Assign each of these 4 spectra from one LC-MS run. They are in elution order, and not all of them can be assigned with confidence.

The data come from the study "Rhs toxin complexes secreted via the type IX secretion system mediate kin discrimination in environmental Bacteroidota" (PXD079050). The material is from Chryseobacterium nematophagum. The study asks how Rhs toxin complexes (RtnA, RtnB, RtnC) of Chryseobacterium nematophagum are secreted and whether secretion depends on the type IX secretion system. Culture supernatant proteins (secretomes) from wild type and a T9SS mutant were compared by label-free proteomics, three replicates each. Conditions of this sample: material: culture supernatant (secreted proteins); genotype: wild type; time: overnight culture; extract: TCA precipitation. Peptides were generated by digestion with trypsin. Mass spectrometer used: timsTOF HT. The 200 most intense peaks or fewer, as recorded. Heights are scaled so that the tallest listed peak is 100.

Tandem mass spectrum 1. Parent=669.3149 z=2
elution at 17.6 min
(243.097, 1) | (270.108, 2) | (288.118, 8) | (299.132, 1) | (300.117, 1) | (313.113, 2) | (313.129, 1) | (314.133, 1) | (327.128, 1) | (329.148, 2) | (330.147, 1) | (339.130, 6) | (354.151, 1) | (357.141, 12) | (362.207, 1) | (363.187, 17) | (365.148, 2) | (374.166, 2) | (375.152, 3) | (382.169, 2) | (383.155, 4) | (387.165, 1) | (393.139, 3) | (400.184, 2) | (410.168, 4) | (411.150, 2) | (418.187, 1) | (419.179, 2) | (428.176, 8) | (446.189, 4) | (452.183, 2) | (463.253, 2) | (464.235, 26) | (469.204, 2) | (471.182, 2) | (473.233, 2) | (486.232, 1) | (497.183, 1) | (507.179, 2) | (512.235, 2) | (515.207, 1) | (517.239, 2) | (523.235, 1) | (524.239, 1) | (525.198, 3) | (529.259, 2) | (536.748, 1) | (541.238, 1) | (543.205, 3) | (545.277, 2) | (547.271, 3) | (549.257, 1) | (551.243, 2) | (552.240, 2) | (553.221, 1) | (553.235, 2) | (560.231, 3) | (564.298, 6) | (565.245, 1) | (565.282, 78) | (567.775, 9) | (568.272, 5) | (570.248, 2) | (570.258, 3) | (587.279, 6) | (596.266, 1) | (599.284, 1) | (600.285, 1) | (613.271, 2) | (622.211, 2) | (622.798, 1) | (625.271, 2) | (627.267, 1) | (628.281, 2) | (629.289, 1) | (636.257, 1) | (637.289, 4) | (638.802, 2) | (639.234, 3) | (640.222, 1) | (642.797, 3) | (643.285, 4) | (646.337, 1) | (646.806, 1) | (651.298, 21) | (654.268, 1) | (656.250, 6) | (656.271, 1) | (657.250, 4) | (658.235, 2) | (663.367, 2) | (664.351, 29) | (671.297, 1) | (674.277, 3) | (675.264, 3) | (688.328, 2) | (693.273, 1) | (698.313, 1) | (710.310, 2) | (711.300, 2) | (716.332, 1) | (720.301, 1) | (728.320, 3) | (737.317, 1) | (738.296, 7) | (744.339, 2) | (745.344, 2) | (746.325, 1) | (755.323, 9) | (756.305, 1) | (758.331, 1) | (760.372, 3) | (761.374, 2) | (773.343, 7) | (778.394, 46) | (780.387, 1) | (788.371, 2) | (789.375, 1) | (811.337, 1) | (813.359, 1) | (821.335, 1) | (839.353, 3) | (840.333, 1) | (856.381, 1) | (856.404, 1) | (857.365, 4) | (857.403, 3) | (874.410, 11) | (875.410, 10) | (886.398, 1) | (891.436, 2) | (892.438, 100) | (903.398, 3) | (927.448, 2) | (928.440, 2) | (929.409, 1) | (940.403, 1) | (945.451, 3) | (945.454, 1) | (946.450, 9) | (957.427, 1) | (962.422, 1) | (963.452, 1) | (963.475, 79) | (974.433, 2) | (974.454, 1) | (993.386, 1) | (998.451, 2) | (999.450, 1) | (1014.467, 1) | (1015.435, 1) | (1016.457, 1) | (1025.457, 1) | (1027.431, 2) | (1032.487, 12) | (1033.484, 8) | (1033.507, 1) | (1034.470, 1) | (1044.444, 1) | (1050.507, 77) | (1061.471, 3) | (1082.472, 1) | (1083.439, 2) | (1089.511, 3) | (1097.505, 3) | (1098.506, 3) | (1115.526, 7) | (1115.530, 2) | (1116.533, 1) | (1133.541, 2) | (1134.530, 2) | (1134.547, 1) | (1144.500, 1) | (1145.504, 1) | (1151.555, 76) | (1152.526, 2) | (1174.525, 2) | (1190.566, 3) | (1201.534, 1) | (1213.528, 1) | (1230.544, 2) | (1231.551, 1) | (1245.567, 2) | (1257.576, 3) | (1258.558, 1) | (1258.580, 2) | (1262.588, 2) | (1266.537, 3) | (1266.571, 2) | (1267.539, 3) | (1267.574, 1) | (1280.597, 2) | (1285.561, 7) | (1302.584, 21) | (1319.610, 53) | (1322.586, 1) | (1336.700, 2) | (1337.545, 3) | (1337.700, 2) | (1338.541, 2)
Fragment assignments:
- 363.19: y3
- 464.24: y4
- 565.28: y5
- 664.35: y6
- 778.39: y7
- 892.44: y8
- 963.48: y9
- 1050.51: y10
- 1151.56: y11
- 1280.60: y12
- 288.12: b3
- 375.15: b4
- 446.19: b5
- 560.23: b6
- 674.28: b7
- 773.34: b8
- 547.27: y5-H2O
- 646.34: y6-H2O
- 946.45: y9-NH3
- 473.23: y9-H2O(2+)
- 1032.49: y10-H2O
- 517.24: y10-NH3(2+)
- 1133.54: y11-H2O
- 1134.53: y11-NH3
- 1262.59: y12-H2O
- 270.11: b3-H2O
- 357.14: b4-H2O
- 428.18: b5-H2O
- 543.21: b6-NH3
- 856.38: b9-H2O
- 857.37: b9-NH3
- 957.43: b10-H2O
- 745.34: a8
- 374.17: TSAN internal
- 387.17: SANN internal
- 419.18: TTSQ[Deamidated] internal
- 1033.48: y10-H2O M+1
- 1134.55: y11-H2O M+1
ID: GETSANNVTTSQ[Deamidated]K [secure, 98%]
Order taken from the database: S11-K13

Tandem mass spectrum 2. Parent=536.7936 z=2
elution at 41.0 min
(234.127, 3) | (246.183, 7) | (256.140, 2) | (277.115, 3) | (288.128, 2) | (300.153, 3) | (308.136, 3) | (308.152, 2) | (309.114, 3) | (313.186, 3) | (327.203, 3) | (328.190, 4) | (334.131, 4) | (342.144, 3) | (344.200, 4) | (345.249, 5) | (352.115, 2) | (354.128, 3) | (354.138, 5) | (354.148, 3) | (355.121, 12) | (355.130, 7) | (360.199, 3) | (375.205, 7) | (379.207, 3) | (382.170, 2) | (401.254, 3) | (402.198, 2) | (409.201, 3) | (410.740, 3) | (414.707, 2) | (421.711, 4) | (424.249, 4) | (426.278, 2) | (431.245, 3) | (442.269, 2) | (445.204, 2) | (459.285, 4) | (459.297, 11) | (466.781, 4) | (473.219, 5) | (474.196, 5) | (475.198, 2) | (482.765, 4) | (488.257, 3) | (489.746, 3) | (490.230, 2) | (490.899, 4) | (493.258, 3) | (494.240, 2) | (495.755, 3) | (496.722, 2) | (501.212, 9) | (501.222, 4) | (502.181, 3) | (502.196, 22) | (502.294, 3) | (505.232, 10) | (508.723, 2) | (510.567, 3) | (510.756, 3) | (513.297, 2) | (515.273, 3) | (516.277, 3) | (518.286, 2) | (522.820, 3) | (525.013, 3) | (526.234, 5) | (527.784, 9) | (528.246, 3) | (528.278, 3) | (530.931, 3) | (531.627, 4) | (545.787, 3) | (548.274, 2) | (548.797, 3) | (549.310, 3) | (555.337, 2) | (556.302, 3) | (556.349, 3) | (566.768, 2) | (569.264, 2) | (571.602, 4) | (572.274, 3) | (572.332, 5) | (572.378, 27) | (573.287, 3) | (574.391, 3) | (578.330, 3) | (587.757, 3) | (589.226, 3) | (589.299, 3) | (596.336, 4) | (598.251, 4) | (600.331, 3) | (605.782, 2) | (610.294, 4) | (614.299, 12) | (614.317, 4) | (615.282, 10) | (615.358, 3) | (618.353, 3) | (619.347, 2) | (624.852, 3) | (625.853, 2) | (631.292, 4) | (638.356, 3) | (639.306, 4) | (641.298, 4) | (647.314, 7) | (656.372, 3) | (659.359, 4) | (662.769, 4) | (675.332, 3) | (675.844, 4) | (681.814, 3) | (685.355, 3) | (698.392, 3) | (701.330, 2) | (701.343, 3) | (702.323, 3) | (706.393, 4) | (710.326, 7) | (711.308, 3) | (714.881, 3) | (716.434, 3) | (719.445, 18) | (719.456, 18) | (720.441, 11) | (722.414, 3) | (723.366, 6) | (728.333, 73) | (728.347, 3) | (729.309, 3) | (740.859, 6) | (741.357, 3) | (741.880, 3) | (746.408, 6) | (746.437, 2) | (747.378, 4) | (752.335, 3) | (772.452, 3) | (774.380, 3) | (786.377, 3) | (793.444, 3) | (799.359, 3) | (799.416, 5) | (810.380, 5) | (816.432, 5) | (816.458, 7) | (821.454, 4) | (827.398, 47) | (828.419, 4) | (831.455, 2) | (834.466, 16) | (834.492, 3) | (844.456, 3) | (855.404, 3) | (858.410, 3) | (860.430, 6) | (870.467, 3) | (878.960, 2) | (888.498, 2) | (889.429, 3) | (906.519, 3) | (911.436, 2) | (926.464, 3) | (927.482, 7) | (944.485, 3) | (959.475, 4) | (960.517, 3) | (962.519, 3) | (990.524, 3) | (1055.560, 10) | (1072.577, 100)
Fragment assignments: none made
ID: unassigned

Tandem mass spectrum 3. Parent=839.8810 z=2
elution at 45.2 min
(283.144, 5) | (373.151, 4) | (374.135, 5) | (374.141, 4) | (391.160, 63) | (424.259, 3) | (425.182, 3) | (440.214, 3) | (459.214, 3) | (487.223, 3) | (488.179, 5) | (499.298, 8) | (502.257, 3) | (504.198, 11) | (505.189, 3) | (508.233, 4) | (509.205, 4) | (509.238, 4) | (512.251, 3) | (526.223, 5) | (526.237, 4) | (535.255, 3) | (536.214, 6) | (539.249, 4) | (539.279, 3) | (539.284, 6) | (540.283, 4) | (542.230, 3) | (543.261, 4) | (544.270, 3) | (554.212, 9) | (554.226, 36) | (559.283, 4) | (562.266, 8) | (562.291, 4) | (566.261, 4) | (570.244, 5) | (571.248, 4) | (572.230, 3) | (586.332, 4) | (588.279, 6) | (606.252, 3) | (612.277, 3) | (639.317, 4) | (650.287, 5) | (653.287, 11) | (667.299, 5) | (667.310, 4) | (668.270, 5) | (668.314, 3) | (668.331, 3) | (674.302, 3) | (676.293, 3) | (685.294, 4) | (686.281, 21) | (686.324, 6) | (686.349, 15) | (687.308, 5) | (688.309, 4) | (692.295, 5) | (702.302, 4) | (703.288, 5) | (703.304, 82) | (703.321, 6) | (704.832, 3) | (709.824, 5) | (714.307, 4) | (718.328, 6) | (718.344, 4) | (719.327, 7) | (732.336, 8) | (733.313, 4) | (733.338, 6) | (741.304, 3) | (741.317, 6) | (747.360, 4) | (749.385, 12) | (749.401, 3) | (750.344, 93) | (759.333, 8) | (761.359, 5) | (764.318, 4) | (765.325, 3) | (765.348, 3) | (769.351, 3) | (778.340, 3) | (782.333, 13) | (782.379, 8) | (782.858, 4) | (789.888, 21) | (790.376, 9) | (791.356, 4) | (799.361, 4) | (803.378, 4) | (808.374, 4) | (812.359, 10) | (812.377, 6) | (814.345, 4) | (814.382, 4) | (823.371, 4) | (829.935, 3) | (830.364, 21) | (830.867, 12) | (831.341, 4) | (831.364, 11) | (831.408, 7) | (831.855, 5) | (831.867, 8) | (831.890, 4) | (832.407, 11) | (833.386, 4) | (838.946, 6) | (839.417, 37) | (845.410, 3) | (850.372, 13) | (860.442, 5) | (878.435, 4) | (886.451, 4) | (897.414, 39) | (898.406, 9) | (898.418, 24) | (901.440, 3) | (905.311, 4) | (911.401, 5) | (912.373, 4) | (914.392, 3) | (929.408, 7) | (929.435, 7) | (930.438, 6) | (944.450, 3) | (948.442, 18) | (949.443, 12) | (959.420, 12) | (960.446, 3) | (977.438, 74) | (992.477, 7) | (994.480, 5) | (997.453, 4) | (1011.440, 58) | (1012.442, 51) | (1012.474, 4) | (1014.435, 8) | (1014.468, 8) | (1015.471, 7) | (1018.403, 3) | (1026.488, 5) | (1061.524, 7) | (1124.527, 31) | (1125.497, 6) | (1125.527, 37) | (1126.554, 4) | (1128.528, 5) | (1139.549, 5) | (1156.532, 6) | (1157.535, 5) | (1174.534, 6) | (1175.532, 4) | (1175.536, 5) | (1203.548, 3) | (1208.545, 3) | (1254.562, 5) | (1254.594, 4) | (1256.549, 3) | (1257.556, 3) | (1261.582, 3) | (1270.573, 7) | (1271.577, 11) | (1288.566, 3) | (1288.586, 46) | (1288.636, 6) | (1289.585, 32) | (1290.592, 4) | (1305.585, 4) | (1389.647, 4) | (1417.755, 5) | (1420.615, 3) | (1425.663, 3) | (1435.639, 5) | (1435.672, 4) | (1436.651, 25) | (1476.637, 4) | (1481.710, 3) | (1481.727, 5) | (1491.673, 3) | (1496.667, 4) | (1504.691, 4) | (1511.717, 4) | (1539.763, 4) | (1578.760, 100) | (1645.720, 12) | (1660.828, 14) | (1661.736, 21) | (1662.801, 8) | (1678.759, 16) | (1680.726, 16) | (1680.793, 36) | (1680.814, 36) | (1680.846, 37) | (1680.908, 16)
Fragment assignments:
- 566.26: y5
- 653.29: y6
- 750.34: y7
- 897.41: y8
- 1125.53: y10
- 1288.59: y11
- 1435.64: y12
- 718.33: y12(2+)
- 782.86: y13(2+)
- 391.16: b3
- 554.23: b4
- 667.31: b5
- 782.33: b6
- 929.41: b7
- 686.35: y7-CH4SO
- 732.34: y7-H2O
- 733.31: y7-NH3
- 948.44: y9-CH4SO
- 1061.52: y10-CH4SO
- 1270.57: y11-H2O
- 1271.58: y11-NH3
- 709.82: y12-NH3(2+)
- 373.15: b3-H2O
- 374.14: b3-NH3
- 536.21: b4-H2O
- 650.29: b5-NH3
- 764.32: b6-H2O
- 911.40: b7-H2O
- 912.37: b7-NH3
- 639.32: a5
- 539.25: FYIN[Deamidated] internal
- 668.31: b5 M+1
- 733.34: y7-H2O M+1
- 765.33: b6-H2O M+1
- 898.42: y8 M+1
- 949.44: y9-CH4SO M+1
- 1289.59: y11 M+1
- 1290.59: y11 M+2
ID: NEFYIN[Deamidated]FPSNTM[Oxidation]GK [probable, 95%]
Order taken from the database: N10-K14

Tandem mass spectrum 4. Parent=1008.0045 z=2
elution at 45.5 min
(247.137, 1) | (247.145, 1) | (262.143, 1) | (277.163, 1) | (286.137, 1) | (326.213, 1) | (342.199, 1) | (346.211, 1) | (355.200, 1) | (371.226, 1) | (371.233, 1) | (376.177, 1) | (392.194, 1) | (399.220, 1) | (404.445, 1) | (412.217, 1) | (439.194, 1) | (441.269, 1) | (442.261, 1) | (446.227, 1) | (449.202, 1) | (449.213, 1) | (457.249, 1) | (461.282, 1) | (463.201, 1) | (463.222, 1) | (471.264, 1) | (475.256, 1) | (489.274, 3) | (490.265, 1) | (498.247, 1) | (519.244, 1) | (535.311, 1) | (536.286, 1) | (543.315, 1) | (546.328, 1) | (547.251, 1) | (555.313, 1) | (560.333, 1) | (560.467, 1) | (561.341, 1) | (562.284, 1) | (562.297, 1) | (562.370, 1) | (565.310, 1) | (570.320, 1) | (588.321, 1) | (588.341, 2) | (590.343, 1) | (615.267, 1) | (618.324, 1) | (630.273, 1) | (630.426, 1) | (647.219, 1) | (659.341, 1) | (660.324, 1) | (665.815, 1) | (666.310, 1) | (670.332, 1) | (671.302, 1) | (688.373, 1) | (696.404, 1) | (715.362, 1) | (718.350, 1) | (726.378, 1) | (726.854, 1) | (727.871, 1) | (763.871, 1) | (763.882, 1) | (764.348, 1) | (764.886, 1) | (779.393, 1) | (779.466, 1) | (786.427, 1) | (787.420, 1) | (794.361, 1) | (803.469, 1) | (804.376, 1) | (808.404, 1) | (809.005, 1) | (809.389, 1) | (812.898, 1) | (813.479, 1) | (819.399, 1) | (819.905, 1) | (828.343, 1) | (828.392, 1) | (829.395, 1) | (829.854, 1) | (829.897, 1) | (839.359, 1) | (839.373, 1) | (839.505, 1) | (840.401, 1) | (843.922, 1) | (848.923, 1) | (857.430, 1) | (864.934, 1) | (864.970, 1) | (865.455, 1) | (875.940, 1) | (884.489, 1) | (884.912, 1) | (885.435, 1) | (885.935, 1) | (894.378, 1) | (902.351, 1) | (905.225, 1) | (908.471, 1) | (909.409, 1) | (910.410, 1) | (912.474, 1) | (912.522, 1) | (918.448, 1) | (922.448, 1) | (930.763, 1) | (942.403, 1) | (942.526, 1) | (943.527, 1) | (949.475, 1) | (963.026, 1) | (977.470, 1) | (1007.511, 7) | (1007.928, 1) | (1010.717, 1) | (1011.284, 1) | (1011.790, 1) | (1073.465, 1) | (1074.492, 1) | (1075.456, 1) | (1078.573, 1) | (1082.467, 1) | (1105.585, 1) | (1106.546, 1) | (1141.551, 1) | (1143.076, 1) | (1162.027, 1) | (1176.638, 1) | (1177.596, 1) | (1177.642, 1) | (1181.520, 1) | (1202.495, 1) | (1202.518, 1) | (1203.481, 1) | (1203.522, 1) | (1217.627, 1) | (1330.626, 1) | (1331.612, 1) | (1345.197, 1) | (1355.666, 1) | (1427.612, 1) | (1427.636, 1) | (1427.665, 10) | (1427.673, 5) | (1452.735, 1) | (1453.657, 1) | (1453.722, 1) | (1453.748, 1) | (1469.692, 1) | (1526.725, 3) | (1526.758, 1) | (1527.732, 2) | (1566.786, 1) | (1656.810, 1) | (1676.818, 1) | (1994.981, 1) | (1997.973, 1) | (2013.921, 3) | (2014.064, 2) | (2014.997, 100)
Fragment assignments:
- 839.37: y7
- 1073.47: y9
- 1202.52: y10
- 665.82: y11(2+)
- 1427.67: y12
- 1526.73: y13
- 763.87: y13(2+)
- 828.39: y14(2+)
- 247.15: b2
- 489.27: b4
- 588.34: b5
- 942.53: b8
- 1105.59: b9
- 1176.64: b10
- 471.26: b4-H2O
- 2015.00: p
- 1177.64: b10 M+1
- 1203.52: y10 M+1
- 1527.73: y13 M+1
ID: FVLEVPKEYAPYQ[Deamidated]GMSR [favoured, 80%]; or other [outside chance, 20%]